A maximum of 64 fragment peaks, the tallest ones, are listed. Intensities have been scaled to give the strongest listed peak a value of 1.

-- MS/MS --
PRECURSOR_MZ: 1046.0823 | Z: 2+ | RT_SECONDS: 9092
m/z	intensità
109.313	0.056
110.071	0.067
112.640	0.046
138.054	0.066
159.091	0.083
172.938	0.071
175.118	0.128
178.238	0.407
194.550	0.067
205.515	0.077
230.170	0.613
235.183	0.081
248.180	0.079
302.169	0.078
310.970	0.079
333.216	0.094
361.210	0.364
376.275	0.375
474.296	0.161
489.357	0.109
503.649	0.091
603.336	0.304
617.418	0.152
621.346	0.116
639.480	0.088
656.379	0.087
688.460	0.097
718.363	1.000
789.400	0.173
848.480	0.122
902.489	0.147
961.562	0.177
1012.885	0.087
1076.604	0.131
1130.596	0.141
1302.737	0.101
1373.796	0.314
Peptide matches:
1. (+229.16)-MIEN(+0.98)AILDLC(+57.02)AQLK(+229.16) [0.99]
Modifications: a TMT 6/10/11-plex tag on the N-terminus, deamidation on N4, carbamidomethylation on C10 and a TMT 6/10/11-plex tag on K14; Theoretical neutral mass: 2090.1521 Da; Explained intensity: 70%; Backbone bonds with an ion: 13 of 13; Organism: Felis catus; Measured neutral mass: 2090.150 Da
What each peak is: cleaved tag = 230.170; a1 = 333.216; b1 = 361.210; y1 = 376.275; b2 = 474.296; y2 = 489.357; b3 = 603.336; y3 = 617.418; y4 = 688.460; b4 = 718.363; b5 = 789.400; y5 = 848.480; b6 = 902.489; y6 = 961.562; y7 = 1076.604; b8 = 1130.596; y10 = 1373.796

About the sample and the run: Source species: Felis catus. Experimental condition: material: kidney cortex. Digested with trypsin. Instrument: Orbitrap Fusion Lumos.